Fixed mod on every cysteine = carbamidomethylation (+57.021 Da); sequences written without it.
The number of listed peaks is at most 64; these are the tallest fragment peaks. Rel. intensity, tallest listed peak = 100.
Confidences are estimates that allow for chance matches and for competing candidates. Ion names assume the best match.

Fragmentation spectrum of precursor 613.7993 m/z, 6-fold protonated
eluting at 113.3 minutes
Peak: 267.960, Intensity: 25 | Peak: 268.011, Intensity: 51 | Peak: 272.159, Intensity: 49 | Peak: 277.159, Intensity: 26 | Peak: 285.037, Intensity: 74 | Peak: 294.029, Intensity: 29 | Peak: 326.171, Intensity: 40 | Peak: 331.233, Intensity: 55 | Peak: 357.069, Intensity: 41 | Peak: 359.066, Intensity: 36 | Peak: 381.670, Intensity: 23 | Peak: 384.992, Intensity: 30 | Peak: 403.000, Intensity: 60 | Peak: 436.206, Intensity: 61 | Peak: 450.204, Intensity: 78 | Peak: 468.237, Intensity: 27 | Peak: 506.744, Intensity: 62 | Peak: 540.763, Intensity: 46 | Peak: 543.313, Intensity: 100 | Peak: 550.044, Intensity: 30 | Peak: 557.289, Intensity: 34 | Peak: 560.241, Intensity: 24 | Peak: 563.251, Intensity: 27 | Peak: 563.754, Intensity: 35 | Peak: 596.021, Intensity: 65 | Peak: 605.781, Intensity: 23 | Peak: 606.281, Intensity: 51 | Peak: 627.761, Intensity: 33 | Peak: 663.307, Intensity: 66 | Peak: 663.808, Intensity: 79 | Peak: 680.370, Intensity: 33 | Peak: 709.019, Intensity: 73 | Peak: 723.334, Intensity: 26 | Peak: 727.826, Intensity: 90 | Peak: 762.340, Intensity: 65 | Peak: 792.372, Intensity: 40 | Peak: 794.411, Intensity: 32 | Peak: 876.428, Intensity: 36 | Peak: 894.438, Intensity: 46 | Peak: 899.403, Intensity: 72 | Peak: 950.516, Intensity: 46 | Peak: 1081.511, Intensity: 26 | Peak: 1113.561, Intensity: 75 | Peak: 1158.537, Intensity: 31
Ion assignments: 331.233 = y3; 543.313 = y5; 272.159 = y5(2+); 680.370 = y6; 794.411 = y7; 1113.561 = y10; 557.289 = y10(2+); 709.019 = y18(3+); 894.438 = b8; 540.763 = b9(2+); 606.281 = b10(2+); 663.307 = b11(2+); 727.826 = b12(2+); 876.428 = b8-18; 326.171 = int EVP; 762.340 = int PETRYD; 663.808 = b11(2+) M+1
Match: SLHDRSPTWMNEVPETRYDHLYGVNHPDIAK
Estimated confidence: 90%
Next best: -
Mods: none
Calculated mass: 3676.7481 Da
Backbone bonds with an ion: 11 of 30
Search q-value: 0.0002
Order not shown by the fragments: S1-T8, P14-L21, Y22-V24, P27-D28, I29-K31

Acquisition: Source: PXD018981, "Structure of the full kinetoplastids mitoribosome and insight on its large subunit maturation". Species in the dataset: Leishmania tarentolae and Trypanosoma cruzi cruzi. Peptides were generated by digestion with trypsin. Instrument | Q Exactive.